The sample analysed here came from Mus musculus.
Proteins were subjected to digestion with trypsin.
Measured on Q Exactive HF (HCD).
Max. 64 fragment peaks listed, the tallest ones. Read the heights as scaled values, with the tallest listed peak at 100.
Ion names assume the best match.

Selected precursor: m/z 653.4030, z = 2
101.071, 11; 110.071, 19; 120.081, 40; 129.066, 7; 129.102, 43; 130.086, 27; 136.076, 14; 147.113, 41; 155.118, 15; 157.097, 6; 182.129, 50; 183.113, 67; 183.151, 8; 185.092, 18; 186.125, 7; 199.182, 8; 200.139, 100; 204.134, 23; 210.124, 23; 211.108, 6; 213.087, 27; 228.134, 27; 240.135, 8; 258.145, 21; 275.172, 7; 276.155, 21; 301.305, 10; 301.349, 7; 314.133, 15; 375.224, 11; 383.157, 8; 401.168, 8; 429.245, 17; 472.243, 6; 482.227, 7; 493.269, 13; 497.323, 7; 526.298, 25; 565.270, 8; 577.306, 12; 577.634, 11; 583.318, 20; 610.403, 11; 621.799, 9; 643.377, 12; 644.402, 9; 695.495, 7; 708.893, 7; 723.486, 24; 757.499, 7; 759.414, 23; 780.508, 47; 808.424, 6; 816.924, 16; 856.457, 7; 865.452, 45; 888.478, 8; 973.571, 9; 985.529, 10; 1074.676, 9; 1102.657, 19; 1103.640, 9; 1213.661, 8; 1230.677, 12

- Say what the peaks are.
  {"147.113": "y1", "204.134": "y2", "275.172": "y3", "429.245": "y5", "526.298": "y6", "583.318": "y7", "497.323": "b5", "610.403": "b6", "723.486": "b7", "780.508": "b8", "129.102": "y1-H2O", "130.086": "y1-NH3", "186.125": "y2-H2O", "258.145": "y3-NH3", "695.495": "a7", "644.402": "prec-H2O²⁺"}

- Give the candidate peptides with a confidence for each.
  GIRAVLLGPPGAGK
How sure: firm

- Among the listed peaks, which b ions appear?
  b5, b6, b7 and b8.

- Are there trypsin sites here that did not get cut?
  1 missed, following R3.